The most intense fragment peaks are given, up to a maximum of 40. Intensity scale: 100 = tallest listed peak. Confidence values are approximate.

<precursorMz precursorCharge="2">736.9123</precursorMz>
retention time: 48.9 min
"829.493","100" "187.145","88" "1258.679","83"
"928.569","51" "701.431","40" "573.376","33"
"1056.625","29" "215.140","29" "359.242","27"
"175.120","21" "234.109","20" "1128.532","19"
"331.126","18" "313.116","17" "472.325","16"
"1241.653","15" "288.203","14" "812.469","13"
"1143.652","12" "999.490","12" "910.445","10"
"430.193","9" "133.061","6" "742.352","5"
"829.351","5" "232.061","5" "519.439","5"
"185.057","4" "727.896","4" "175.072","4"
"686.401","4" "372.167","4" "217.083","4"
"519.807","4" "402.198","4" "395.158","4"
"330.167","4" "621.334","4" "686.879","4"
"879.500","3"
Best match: TLN[+0.9840]SQVQQTIALR (confidence 99%)
Mods: deamidation on N3
Monoisotopic mass: 1471.7995 Da
Error: +7.2 ppm
Bond coverage: 11 of 12
Protein's organism: Homo sapiens
Precursor neutral mass: 1471.810 Da
Order taken from the database: T1-L2
Fragment matches:
"829.493","100"[y7] "187.145","88"[a2] "1258.679","83"[y11]
"928.569","51"[y8] "701.431","40"[y6] "573.376","33"[y5]
"1056.625","29"[y9] "215.140","29"[b2] "359.242","27"[y3]
"175.120","21"[y1] "234.109","20"[?] "1128.532","19"[?]
"331.126","18"[internal-N[+0.9840]SQ] "313.116","17"[internal-N[+0.9840]SQ-H2O] "472.325","16"[y4]
"1241.653","15"[y11-NH3] "288.203","14"[y2] "812.469","13"[y7-NH3]
"1143.652","12"[y10] "999.490","12"[?] "910.445","10"[?]
"430.193","9"[internal-N[+0.9840]SQV] "133.061","6"[?] "742.352","5"[?]
"829.351","5"[?] "232.061","5"[?] "519.439","5"[?]
"185.057","4"[?] "727.896","4"[precursor-H2O^2] "175.072","4"[?]
"686.401","4"[?] "372.167","4"[?] "217.083","4"[?]
"519.807","4"[y9-H2O^2] "402.198","4"[?] "395.158","4"[?]
"330.167","4"[b3] "621.334","4"[y11-NH3^2] "686.879","4"[?]
"879.500","3"[?]

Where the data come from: Sample: Homo sapiens. Fragmentation mode: HCD.